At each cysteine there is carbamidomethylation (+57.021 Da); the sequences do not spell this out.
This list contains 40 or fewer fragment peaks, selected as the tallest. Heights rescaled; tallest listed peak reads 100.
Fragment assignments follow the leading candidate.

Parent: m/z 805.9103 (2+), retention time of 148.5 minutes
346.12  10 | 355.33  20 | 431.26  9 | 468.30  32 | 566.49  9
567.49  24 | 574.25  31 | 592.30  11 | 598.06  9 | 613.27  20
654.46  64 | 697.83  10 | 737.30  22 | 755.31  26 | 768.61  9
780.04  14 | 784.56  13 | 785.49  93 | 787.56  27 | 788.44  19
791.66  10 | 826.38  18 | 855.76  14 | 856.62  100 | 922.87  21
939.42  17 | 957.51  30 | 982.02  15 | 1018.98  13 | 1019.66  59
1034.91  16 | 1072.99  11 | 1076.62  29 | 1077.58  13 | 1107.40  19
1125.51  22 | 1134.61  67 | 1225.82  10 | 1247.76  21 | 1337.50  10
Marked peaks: 355.33: y3, 468.30: y4, 567.49: y5, 654.46: y6, 785.49: y7, 856.62: y8, 1019.66: y9, 1134.61: y10, 1247.76: y11, 592.30: b5, 755.31: b6, 826.38: b7, 957.51: b8, 346.12: b3-H2O, 574.25: b5-H2O, 737.30: b6-H2O, 939.42: b8-H2O, 1125.51: b10-H2O
Candidate peptides: {"ESFLDYAMSVIVAR[+10.0083]": 0.99}
PTMs: a heavy SILAC label on R14 | Molecular formula: C66[13C]6H113N13[15N]4O22S | Theoretical neutral mass: 1609.8049 Da | Backbone bonds with an ion: 9 of 13 | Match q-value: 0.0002

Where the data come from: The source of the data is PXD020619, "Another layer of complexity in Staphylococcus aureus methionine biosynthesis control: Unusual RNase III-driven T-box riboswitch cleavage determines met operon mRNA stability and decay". The sample comes from Staphylococcus aureus subsp. aureus str. Newman. The enzyme used for digestion was trypsin. Tandem mass spectra were obtained by CID. The fragment scans are low resolution (about ±0.5 m/z).